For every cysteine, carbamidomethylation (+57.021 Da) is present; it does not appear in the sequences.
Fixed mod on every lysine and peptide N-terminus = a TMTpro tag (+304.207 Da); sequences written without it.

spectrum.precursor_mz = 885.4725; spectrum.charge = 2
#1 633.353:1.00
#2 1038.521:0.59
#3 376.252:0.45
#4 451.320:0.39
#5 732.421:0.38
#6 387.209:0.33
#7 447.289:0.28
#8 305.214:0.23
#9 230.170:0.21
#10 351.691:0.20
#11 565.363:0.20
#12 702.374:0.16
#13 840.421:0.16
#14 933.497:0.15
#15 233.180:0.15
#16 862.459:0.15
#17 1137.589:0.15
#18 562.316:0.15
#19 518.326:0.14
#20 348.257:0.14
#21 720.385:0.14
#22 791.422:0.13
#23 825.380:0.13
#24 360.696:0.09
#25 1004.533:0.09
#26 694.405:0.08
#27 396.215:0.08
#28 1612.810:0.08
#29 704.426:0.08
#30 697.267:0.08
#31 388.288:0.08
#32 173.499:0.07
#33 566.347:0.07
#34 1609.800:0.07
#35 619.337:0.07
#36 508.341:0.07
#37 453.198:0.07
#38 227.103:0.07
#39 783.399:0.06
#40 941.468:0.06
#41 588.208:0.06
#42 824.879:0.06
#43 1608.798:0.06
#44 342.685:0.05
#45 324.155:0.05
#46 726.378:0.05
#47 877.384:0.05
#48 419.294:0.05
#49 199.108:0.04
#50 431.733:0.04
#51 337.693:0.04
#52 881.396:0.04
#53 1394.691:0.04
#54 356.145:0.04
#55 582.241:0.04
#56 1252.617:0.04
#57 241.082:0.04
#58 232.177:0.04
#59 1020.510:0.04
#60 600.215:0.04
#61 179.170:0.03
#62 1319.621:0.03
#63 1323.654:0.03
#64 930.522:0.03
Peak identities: [(451.320, "y(1)"), (566.347, "y(2)"), (726.378, "y(3)"), (783.399, "y(4)"), (840.421, "y(5)"), (941.468, "y(6)"), (1038.521, "y(7)"), (1137.589, "y(8)"), (1252.617, "y(9)"), (1323.654, "y(10)"), (1394.691, "y(11)"), (376.252, "b(1)"), (447.289, "b(2)"), (518.326, "b(3)"), (633.353, "b(4)"), (732.421, "b(5)"), (930.522, "b(7)"), (1319.621, "b(11)"), (1020.510, "y(7)-H2O"), (348.257, "a(1)"), (419.294, "a(2)"), (704.426, "a(5)"), (199.108, "internal PT"), (588.208, "internal PTGGCD"), (305.214, "whole tag")]
Assignment: AAADVPTGGCDK (0.99)
Formula: C62[13C]14H126N16[15N]4O25S; Calculated monoisotopic mass: 1768.9275 Da; Precursor mass error: +1.7 ppm; Intensity explained: 55%; Backbone bonds with an ion: 11 of 11; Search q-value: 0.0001; Residues whose order the peaks leave open: none
Likely also present: AADGTAAAAPPEEEDEEEGGK (3+), giving y(2) 508.341, b(3) 562.316, y(3) 565.363, b(4) 619.337, y(4) 694.405, b(5) 720.385, b(6) 791.422, b(7) 862.459, b(8) 933.497, b(9) 1004.533

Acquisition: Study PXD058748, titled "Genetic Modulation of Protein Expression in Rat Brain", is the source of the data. Source organism: Rattus norvegicus. Sample conditions: material: whole brain. The enzyme used for digestion was trypsin. Instrument and fragmentation method: Orbitrap Fusion, HCD.